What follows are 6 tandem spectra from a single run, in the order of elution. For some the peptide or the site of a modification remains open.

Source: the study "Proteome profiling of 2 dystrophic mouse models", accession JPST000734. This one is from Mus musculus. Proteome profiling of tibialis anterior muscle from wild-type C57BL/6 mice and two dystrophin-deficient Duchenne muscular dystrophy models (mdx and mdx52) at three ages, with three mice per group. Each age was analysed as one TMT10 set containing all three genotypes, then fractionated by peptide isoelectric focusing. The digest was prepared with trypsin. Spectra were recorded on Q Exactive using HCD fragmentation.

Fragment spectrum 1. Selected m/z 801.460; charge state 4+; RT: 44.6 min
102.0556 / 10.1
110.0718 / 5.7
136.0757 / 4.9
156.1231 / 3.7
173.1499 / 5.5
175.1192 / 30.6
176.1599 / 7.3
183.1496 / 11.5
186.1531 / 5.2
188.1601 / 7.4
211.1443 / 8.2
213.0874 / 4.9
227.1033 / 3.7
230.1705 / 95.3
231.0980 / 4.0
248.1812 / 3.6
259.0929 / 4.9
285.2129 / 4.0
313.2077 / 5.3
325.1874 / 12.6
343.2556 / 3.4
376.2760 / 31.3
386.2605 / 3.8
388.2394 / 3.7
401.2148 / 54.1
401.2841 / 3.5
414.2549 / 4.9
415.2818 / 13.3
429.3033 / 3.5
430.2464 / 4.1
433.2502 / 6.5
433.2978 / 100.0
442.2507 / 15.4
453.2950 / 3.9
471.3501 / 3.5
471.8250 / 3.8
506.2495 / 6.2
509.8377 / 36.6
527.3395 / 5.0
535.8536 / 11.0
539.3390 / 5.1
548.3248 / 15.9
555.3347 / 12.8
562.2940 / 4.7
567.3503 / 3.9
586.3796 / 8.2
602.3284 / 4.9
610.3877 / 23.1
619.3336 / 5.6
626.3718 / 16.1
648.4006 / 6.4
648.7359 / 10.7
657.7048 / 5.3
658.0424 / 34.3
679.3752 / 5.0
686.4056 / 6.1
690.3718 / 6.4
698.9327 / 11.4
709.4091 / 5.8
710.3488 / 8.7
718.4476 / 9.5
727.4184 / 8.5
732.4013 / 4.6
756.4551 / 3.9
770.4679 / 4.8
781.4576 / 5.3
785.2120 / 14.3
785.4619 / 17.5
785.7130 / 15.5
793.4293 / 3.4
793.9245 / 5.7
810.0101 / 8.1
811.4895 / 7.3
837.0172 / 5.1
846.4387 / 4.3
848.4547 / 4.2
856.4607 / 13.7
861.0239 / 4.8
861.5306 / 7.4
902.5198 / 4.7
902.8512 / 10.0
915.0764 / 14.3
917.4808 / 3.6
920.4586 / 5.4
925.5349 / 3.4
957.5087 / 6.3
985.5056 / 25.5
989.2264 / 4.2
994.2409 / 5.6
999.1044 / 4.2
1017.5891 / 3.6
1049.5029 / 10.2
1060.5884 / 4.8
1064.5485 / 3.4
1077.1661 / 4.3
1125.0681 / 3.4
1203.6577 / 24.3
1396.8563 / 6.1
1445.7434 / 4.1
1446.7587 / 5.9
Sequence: [TMT6plex]-M[Oxidation]EIATEEPLNPIK[TMT6plex]QDIK[TMT6plex]N[Deamidated]GK[TMT6plex] as its M+1 isotope
P(correct): 70%
Other contenders: [TMT6plex]-M[Oxidation]EIATEEPLN[Deamidated]PIK[TMT6plex]QDIK[TMT6plex]N[Deamidated]GK[TMT6plex] (20%)
Either deamidation, or the instrument picked a heavier isotope.
What each peak is under the best match:
ion	m/z
Imm-E	102.0556
cleaved tag	230.1705
int PLN	325.1874
y1	376.2760
y2	433.2978
b2-CH4SO	442.2507
y4²⁺	453.2950
b2	506.2495
y5²⁺	509.8377
y3	548.3248
b3-CH4SO	555.3347
y6²⁺	567.3503
int DIK[TMT6plex]	586.3796
y10³⁺	610.3877
b3	619.3336
b4-CH4SO	626.3718
y11³⁺	648.4006
y11³⁺+i	648.7359
b4	690.3718
y13³⁺	718.4476
b5-CH4SO	727.4184
p-CH4SO⁴⁺	785.2120
p-CH4SO⁴⁺+i	785.4619
p-CH4SO⁴⁺+2i	785.7130
y8²⁺	810.0101
int PIK[TMT6plex]QD	811.4895
b6-CH4SO	856.4607
y10²⁺	915.0764
b6	920.4586
b7-CH4SO	985.5056
b7	1049.5029
y13²⁺	1077.1661

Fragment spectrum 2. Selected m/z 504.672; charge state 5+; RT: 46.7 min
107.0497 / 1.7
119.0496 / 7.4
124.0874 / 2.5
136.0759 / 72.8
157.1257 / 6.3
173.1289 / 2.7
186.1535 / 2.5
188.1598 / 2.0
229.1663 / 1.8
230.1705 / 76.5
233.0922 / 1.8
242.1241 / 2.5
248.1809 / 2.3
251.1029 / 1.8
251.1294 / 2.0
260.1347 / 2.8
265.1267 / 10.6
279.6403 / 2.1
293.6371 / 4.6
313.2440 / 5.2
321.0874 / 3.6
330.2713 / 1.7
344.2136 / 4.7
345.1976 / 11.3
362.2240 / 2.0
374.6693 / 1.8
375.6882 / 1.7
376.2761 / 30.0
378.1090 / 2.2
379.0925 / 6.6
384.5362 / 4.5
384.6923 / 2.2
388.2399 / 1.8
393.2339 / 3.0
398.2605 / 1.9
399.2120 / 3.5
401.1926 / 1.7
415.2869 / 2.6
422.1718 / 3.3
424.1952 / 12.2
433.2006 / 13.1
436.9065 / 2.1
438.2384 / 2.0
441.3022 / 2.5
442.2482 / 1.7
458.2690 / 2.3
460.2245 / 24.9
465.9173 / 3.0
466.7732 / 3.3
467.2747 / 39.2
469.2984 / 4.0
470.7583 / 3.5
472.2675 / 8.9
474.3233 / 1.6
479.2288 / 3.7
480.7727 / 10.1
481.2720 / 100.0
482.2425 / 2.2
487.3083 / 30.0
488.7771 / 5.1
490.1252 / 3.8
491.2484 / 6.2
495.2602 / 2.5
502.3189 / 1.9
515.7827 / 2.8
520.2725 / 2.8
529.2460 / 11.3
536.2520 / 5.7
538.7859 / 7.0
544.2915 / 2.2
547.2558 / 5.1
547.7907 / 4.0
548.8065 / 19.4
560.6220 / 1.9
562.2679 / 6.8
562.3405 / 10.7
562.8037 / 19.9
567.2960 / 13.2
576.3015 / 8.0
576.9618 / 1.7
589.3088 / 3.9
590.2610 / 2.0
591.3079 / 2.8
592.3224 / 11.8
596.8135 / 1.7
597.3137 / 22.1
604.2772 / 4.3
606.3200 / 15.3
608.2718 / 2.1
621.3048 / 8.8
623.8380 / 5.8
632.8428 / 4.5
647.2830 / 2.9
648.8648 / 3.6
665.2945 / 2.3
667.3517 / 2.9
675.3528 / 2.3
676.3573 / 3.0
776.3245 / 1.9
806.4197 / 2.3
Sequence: [TMT6plex]-DDSGK[TMT6plex]YSLTLVNPAGEK[TMT6plex] plus a calcium ion in place of two protons (+37.947 Da), site not determined
P(correct): 90%
Other contenders: none
What each peak is:
ion	m/z
Imm-Y	136.0759
cleaved tag	230.1705
int YS-H2O	233.0922
int YS	251.1029
b1	345.1976
y5-H2O²⁺	375.6882
y1	376.2761
y5²⁺	384.6923
int GK[TMT6plex]	415.2869
y6-NH3²⁺	433.2006
b2	460.2245
b5-H2O²⁺	472.2675
b5²⁺	481.2720
y7-H2O²⁺	482.2425
y7²⁺	491.2484
int SGK[TMT6plex]	502.3189
b3-H2O	529.2460
y8-H2O²⁺	538.7859
b3	547.2558
y8²⁺	547.7907
b6²⁺	562.8037
y9-H2O²⁺	589.3088
b7-H2O²⁺	597.3137
b4	604.2772
b7²⁺	606.3200

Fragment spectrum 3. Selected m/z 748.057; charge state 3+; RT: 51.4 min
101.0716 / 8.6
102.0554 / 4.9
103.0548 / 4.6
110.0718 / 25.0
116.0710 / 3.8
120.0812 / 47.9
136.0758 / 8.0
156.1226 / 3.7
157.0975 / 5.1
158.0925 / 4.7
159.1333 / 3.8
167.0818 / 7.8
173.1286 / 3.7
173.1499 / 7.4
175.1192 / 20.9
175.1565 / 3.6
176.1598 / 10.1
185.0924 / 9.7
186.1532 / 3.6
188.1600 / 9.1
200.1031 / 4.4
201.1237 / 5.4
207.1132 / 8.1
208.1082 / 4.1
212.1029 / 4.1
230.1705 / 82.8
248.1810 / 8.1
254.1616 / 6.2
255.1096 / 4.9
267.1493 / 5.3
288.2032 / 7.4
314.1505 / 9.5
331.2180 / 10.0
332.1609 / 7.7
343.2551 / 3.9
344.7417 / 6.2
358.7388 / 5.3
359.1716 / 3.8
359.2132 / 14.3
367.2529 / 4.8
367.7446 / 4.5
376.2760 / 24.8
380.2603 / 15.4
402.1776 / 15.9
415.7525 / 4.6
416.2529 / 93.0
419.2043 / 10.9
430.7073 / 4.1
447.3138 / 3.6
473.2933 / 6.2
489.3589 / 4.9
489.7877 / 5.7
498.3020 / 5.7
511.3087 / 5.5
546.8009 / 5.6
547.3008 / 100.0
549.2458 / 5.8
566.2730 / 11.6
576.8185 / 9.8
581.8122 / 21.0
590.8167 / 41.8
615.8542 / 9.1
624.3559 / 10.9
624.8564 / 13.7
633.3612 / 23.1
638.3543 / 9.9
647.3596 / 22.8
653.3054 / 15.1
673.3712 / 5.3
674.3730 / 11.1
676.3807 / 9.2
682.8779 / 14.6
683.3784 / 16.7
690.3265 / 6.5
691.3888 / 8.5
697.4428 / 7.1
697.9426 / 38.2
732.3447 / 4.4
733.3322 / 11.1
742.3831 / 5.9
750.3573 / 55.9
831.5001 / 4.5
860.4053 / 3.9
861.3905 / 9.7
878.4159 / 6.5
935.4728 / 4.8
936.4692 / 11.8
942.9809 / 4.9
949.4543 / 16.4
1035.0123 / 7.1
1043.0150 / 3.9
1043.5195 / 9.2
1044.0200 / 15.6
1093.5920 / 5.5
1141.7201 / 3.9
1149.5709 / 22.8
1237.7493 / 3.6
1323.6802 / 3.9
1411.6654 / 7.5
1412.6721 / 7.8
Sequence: [TMT6plex]-EK[TMT6plex]DFDSLAQPSFFD[Dehydrated]R
P(correct): 90%
Other contenders: none
What each peak is:
ion	m/z
Imm-Q	101.0716
Imm-E	102.0554
Imm-F	120.0812
int PS-CO	157.0975
y1-NH3	158.0925
int PS-H2O	167.0818
int SL-CO	173.1286
y1	175.1192
int PS	185.0924
int AQ	200.1031
int SL	201.1237
cleaved tag	230.1705
y2-NH3	255.1096
int PSF-H2O	314.1505
a1	331.2180
int PSF	332.1609
b2²⁺	358.7388
b1	359.2132
y3-NH3	402.1776
b3²⁺	416.2529
y3	419.2043
y7-H2O²⁺	430.7073
int K[TMT6plex]D	473.2933
b4²⁺	489.7877
b5²⁺	547.3008
y4-NH3	549.2458
y4	566.2730
b6-H2O²⁺	581.8122
b6²⁺	590.8167
b7-H2O²⁺	638.3543
b7²⁺	647.3596
y5	653.3054
b8²⁺	682.8779
b8²⁺+i	683.3784
y6-H2O	732.3447
y6-NH3	733.3322
p-NH3³⁺	742.3831
y6	750.3573
b3	831.5001
y7-H2O	860.4053
y7-NH3	861.3905
y7	878.4159
y8	949.4543
b5	1093.5920
y10	1149.5709
y12	1411.6654
y12+i	1412.6721

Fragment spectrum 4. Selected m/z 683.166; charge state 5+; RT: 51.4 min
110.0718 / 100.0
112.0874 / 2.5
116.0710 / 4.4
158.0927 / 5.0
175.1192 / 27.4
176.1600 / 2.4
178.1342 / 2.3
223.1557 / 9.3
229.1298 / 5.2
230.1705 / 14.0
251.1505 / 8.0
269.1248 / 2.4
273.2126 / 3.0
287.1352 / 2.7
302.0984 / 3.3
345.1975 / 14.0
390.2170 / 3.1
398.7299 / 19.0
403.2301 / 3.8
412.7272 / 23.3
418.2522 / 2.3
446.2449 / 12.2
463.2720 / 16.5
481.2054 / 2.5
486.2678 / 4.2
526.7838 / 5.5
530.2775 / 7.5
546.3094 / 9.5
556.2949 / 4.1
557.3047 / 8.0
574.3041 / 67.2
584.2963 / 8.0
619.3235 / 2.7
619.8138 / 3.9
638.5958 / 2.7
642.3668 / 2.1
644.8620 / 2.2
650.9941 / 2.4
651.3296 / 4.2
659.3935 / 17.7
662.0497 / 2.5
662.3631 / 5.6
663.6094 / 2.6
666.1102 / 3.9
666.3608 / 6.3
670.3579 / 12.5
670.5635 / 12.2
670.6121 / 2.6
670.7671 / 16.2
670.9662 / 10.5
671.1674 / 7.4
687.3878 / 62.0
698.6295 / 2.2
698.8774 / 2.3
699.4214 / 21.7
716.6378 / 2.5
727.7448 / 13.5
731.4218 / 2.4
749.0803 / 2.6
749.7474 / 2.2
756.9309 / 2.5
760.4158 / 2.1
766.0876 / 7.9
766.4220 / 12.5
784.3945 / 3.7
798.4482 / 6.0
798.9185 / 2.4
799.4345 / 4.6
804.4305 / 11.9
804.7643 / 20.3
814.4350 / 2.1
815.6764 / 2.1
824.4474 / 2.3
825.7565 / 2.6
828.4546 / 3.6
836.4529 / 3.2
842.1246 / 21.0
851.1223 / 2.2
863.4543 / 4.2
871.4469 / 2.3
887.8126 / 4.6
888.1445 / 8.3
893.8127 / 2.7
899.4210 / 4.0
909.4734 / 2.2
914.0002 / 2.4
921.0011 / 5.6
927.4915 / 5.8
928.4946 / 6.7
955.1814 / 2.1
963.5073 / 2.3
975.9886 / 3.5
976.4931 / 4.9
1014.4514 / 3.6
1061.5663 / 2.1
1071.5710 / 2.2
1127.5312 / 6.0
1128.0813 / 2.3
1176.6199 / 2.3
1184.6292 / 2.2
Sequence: no confident match

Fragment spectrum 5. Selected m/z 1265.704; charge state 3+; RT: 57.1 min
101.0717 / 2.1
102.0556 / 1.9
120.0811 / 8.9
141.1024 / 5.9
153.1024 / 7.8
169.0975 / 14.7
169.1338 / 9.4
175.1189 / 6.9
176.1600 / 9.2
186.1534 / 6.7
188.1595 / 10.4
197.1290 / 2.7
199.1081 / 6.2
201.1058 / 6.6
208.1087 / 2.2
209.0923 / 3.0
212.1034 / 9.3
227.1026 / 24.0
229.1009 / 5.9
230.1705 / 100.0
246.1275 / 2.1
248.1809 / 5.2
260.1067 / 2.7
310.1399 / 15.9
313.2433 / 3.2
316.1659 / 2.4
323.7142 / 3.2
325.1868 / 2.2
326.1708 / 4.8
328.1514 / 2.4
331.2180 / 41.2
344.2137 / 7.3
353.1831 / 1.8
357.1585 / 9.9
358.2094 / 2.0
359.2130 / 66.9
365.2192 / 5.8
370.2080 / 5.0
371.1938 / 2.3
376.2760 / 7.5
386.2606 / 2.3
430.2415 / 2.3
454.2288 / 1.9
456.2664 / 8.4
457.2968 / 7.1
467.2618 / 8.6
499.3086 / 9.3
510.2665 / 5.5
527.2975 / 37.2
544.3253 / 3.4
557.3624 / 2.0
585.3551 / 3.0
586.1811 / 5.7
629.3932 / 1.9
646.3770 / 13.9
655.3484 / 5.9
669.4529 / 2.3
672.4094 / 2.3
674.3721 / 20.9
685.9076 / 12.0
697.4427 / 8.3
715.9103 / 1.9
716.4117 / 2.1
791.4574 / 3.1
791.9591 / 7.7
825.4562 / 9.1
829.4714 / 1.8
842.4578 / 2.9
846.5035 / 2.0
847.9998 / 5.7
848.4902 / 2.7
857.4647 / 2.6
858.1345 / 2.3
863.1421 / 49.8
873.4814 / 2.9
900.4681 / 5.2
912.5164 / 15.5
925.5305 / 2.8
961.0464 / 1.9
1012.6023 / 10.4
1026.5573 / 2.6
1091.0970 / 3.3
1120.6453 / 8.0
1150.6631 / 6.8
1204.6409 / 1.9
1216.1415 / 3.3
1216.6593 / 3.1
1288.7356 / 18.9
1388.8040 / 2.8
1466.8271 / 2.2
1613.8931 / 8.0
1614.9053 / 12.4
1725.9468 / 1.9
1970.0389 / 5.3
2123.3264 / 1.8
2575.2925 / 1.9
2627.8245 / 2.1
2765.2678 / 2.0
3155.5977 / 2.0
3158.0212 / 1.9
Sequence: [TMT6plex]-EPAFPELK[TMT6plex]PNLEPMQPEVPAPVVGLQPPASR as its M+2 isotope
P(correct): 99%
Other contenders: none
What each peak is:
ion	m/z
Imm-Q	101.0717
Imm-E	102.0556
Imm-F	120.0811
y1	175.1189
cleaved tag	230.1705
y3-NH3	316.1659
int PNL	325.1868
int PEV	326.1708
a1	331.2180
int PPAS	353.1831
int PMQ	357.1585
b1	359.2130
int VPAP	365.2192
y4	430.2415
int PNLE	454.2288
b2	456.2664
a3	499.3086
y5-NH3	510.2665
b3	527.2975
a4	646.3770
y6	655.3484
b4	674.3721
b8²⁺	685.9076
int PELK[TMT6plex]	697.4427
b10²⁺	791.4574
b10²⁺+i	791.9591
y8	825.4562
b11²⁺	847.9998
b6	900.4681
b12²⁺	912.5164
b13²⁺	961.0464
b14²⁺	1026.5573
y11	1120.6453
y13	1288.7356
y16	1613.8931
y16+i	1614.9053
y19	1970.0389

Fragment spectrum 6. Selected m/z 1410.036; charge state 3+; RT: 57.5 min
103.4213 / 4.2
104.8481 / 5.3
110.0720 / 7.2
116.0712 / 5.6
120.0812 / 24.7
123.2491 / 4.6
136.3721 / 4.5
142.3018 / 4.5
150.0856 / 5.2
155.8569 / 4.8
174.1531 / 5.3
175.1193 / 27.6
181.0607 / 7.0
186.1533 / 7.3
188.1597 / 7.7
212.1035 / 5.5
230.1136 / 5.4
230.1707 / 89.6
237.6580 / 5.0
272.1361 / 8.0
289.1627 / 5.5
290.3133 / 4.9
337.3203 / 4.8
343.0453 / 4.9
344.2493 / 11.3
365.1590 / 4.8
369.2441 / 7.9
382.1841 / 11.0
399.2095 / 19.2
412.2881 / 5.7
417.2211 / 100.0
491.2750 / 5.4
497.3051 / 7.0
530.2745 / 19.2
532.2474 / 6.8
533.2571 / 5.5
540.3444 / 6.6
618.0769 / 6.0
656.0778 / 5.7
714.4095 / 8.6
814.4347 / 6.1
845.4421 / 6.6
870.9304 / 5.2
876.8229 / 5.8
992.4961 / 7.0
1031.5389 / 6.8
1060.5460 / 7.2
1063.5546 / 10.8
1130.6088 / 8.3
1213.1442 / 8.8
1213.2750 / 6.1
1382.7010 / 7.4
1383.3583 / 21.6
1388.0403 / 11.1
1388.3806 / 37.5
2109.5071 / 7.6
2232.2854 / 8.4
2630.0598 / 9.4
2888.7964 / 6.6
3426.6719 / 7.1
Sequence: [TMT6plex]-RAGAEGSSNVFSM[Oxidation]FDQ[Deamidated]TQIQEFK[TMT6plex]EAFTVIDQNR as its M+2 isotope
P(correct): 30%
Other contenders: [TMT6plex]-RAGAEGSSNVFSM[Oxidation]FDQTQ[Deamidated]IQEFK[TMT6plex]EAFTVIDQNR as its M+2 isotope (25%); [TMT6plex]-RAGAEGSSNVFSM[Oxidation]FDQTQIQ[Deamidated]EFK[TMT6plex]EAFTVIDQNR as its M+2 isotope (25%); anything else (20%)
What each peak is under the best match:
ion	m/z
Imm-F	120.0812
y1	175.1193
cleaved tag	230.1707
y2-NH3	272.1361
y2	289.1627
y3-H2O	399.2095
y3	417.2211
b3-NH3	497.3051
b9²⁺	530.2745
y4	532.2474
b5	714.4095
y7	845.4421
y9	1063.5546
y18²⁺	1213.1442
p-CH4SO³⁺	1388.0403
p-CH4SO³⁺+i	1388.3806